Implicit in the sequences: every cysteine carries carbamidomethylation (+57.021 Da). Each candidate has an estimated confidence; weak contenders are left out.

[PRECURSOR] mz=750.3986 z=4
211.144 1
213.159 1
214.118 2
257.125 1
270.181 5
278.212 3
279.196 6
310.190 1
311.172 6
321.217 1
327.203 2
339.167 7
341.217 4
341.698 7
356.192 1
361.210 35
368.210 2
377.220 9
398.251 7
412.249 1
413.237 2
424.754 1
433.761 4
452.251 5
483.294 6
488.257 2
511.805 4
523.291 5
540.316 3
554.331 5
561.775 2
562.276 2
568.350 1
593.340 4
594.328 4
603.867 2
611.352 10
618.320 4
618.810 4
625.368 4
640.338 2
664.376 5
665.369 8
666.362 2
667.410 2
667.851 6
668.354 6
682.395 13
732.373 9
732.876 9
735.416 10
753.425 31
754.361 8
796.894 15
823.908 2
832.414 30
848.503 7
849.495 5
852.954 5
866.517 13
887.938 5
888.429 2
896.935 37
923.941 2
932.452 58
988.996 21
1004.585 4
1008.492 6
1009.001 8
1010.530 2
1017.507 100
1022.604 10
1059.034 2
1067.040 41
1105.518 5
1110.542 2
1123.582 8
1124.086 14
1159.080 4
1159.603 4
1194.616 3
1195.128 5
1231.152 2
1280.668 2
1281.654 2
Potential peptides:
1. QAGVLAAAALVGLAEAEEVLPRDHENAQR, probability 0.99
PTMs: none
Mass error: +0.7 ppm
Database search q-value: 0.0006
Protein: L-threonine aldolase (Tha1, Q6XPS7)
Taxon: Mus musculus
Peak assignments:
- int(LP), 211.144
- int(VL), 213.159
- int(AAA), 214.118
- b3+, 257.125
- int(GVL), 270.181
- int(LAAA), 327.203
- b4-NH3+, 339.167
- int(AGVL), 341.217
- b4+, 356.192
- b5-NH3+, 452.251
- y4+, 488.257
- b6-NH3+, 523.291
- b6+, 540.316
- y9++, 561.775
- y9++ isotope, 562.276
- b7-H2O+, 593.340
- b7-NH3+, 594.328
- b7+, 611.352
- y10++, 618.320
- b8-H2O+, 664.376
- b8-NH3+, 665.369
- b8-NH3+ isotope, 666.362
- y11++, 667.851
- y11++ isotope, 668.354
- b8+, 682.395
- y12++, 732.373
- y12++ isotope, 732.876
- b9-H2O+, 735.416
- b9+, 753.425
- y6+, 754.361
- y13++, 796.894
- y14++, 832.414
- b10-H2O+, 848.503
- b10-H2O+ isotope, 849.495
- b10+, 866.517
- y15-NH3++, 888.429
- y15++, 896.935
- y16-NH3++, 923.941
- y16++, 932.452
- y17++, 988.996
- b12-H2O+, 1004.585
- y18-NH3++, 1009.001
- y18++, 1017.507
- b12+, 1022.604
- y19++, 1067.040
- y9-NH3+, 1105.518
- y20++, 1123.582
- y20++ isotope, 1124.086
- y22++, 1194.616
- y22++ isotope, 1195.128

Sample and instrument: Organism: Mus musculus. The study asks how the chaperone HSC70 coordinates the COP9 signalosome and SCF ubiquitin ligase activities. Endogenous HSC70 was immunoprecipitated from unstressed mouse heart tissue, with non-specific rabbit IgG as the negative control, and the co-precipitated proteins were identified by mass spectrometry. Digested with trypsin. What were the spectra measured on? Q Exactive.